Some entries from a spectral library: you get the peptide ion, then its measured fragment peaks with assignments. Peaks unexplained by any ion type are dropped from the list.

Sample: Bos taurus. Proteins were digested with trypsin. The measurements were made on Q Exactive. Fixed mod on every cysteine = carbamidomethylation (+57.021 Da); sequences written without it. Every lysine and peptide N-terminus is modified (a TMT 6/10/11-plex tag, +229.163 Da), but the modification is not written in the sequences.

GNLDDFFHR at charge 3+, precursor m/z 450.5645
110.071 = 30 = Imm-H
112.087 = 3 = Imm-R-NH3
120.080 = 100 = Imm-F
156.592 = 6 = y2++
158.092 = 6 = y1-NH3
175.119 = 41 = y1
230.127 = 5 = y3++
230.170 = 20 = intact tag
285.133 = 6 = int FH
287.191 = 13 = b1
295.150 = 9 = y2-NH3
303.661 = 3 = y4++
312.177 = 26 = y2
373.239 = 16 = a2
401.234 = 65 = b2
442.220 = 3 = y3-NH3
459.245 = 30 = y3
486.323 = 13 = a3
514.318 = 17 = b3
606.313 = 14 = y4
629.344 = 14 = b4
721.339 = 12 = y5
744.369 = 25 = b5
836.369 = 6 = y6
Posterior probability: 0.99

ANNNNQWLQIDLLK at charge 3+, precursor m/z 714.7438
101.071 = 14 = Imm-Q
159.091 = 100 = Imm-W
230.170 = 66 = intact tag
242.150 = 9 = int LQ
376.275 = 84 = y1
489.359 = 36 = y2
602.442 = 20 = y3
643.336 = 9 = b4
717.470 = 30 = y4
757.379 = 12 = b5
830.558 = 16 = y5
857.442 = 9 = a6
885.438 = 47 = b6
958.606 = 9 = y6
1071.514 = 11 = b7
1184.596 = 8 = b8
Posterior probability: 0.99